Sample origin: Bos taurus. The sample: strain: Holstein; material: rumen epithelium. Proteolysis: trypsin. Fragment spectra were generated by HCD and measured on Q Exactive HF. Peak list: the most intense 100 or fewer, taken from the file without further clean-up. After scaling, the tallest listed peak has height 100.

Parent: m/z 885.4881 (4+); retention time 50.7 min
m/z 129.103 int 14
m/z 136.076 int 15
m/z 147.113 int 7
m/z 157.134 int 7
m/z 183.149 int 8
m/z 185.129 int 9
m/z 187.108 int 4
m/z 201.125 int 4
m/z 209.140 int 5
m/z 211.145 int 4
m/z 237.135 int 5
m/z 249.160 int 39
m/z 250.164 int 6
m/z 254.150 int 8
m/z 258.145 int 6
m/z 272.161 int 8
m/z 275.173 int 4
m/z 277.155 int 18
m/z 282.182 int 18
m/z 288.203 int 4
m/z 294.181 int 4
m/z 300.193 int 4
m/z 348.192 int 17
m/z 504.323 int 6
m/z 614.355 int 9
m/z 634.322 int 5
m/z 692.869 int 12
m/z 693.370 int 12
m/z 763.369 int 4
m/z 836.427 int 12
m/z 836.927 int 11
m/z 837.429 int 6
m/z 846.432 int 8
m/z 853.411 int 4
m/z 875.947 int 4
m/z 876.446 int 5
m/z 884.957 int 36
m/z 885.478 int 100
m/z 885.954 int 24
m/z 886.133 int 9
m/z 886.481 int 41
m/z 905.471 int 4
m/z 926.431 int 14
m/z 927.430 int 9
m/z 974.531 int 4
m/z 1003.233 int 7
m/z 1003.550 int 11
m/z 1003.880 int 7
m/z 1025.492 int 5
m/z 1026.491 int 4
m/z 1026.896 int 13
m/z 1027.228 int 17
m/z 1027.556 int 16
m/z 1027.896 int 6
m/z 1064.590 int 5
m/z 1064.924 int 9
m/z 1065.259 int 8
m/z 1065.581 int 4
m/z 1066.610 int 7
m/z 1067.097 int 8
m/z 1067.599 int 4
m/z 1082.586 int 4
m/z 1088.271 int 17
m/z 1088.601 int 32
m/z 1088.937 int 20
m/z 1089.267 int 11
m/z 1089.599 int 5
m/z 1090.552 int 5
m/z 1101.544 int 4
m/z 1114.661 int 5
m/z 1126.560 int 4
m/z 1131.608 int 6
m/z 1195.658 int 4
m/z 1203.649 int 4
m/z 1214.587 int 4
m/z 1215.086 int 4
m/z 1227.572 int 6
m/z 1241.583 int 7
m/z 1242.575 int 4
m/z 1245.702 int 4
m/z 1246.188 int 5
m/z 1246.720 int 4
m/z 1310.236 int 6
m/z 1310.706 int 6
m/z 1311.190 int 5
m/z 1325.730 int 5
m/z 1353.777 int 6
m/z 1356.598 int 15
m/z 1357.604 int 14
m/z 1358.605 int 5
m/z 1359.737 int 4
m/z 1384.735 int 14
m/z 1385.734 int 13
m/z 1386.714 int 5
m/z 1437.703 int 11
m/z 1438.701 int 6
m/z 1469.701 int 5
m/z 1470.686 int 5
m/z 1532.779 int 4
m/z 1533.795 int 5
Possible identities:
1) YIAIASTTVETKEPEKEIRPALELLEPIEQK - probable
PTMs: none; Calculated monoisotopic mass: 3537.9182 Da; Matched intensity: 36%; Bonds covered: 10 of 30; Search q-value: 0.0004; Residues whose order the peaks leave open: Y1-I2, A5-T8, T11-E13, P14-E26, P27-E29
Ion assignments: 249.160 a2, 1088.601 y29 3+ isotope, 1088.937 y29 3+ 2nd isotope, 277.155 b2, 282.182 int. PAL, 1088.271 y29 3+, 1027.228 y27 3+ isotope, 348.192 b3, 1027.556 y27 3+ 2nd isotope, 136.076 immonium Y, 129.103 y1-H2O, 1026.896 y27 3+, 1089.267 y29 3+ 3rd isotope, 1064.924 y28 3+ isotope, 614.355 y5, 1065.259 y28 3+ 2nd isotope, 272.161 int. IAS, 254.150 int. IAS-H2O, 1066.610 y18 2+, 147.113 y1, 258.145 y2-NH3, 1131.608 b30 3+, 250.164 a2 isotope, 1027.896 y27 3+ 3rd isotope, 1310.236 y22 2+, 1064.590 y28 3+, 275.173 y2, 1245.702 y21 2+, 1359.737 y23 2+
Probable co-eluting peptide: VSLLDDTVYEC(+57.02)VVEK [z=2] - 187.108 b2, 300.193 b3, 634.322 y5, 763.369 y6, 926.431 y7, 1241.583 y10, 1356.598 y11